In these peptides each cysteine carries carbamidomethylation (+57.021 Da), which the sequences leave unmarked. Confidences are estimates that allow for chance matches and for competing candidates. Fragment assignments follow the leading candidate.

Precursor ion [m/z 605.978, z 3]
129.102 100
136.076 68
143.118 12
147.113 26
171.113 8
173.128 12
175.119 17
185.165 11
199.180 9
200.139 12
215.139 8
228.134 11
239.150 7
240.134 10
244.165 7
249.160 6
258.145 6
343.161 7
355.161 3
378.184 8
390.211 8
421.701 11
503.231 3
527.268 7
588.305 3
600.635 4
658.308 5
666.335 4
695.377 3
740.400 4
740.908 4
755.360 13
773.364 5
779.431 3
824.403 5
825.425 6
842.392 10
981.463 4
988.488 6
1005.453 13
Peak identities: 175.119 [y(1)]; 390.211 [y(4)]; 527.268 [y(5)]; 658.308 [y(6)]; 755.360 [y(7)]; 378.184 [y(7)^2+]; 842.392 [y(8)]; 421.701 [y(8)^2+]; 1005.453 [y(9)]; 503.231 [y(9)^2+]; 666.335 [y(12)^2+]; 239.150 [b(2)-H2O]; 240.134 [b(2)-NH3]; 355.161 [b(3)-NH3]; 695.377 [b(6)-NH3]; 200.139 [int LN-CO]; 228.134 [int LN]; 343.161 [int DLN]; 136.076 [Y immonium]
Candidate peptides:
1. QKDLNIVYSPMHGTGR: near certain, 99%
Modified residues: none | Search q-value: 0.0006 | Precursor neutral mass: 1814.912 Da | Residues whose order the peaks leave open: Q1-L4, N5-V7, G13-G15

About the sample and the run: Proteolytic enzyme: trypsin. Note that the instrument was Q Exactive HF.